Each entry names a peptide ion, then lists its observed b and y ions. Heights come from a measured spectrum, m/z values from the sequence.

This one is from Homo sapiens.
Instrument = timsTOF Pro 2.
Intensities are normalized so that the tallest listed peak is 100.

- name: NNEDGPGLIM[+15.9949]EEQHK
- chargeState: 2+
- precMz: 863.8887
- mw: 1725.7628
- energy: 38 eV
358.1357;96 b3
412.2303;100 y3
473.1627;76 b4
541.2729;50 y4
684.2584;65 b7
930.4349;48 y7
//

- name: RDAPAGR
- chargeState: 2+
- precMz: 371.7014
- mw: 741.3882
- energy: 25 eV
272.1353;100 b2
343.1725;66 b3
400.2303;55 y4
440.2252;36 b4
471.2674;84 y5
511.2623;12 b5
568.2838;42 b6
586.2944;90 y6
//

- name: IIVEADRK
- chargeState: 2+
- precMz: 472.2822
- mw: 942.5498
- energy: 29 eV
227.1754;6 b2
303.2139;64 y2
418.2408;21 y3
455.2864;16 b4
489.2780;28 y4
618.3206;100 y5
717.3890;82 y6
830.4730;30 y7
//

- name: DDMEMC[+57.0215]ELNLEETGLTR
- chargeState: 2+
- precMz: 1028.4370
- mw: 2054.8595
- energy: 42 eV
389.2507;39 y3
446.2722;77 y4
491.1442;47 b4
676.3624;56 y6
782.2154;18 b6
805.4050;19 y7
918.4891;19 y8
1024.3420;100 b8
//

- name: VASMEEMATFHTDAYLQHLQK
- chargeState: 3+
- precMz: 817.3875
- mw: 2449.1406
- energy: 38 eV
258.1448;60 b3
275.1714;61 y2
388.2554;47 y3
389.1853;62 b4
518.2279;67 b5
525.3143;17 y4
647.2705;32 b6
653.3729;71 y5
668.2890;62 b12++
677.3491;15 y11++
725.8025;58 b13++
750.8834;46 y12++
766.4570;100 y6
778.3110;64 b7
801.4072;58 y13++
836.9257;53 y14++
902.4460;75 y15++
966.9673;79 y16++
1000.5574;51 y8
1031.4885;58 y17++
1031.9535;58 b18++
1088.4955;67 b19++
1097.0088;33 y18++
1140.5248;29 y19++
1176.0433;24 y20++
//

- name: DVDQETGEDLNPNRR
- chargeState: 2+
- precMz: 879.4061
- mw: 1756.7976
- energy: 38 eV
331.2201;69 y2
542.3157;38 y4
587.2308;100 b5
769.4427;95 y6
1583.6932;22 b14
//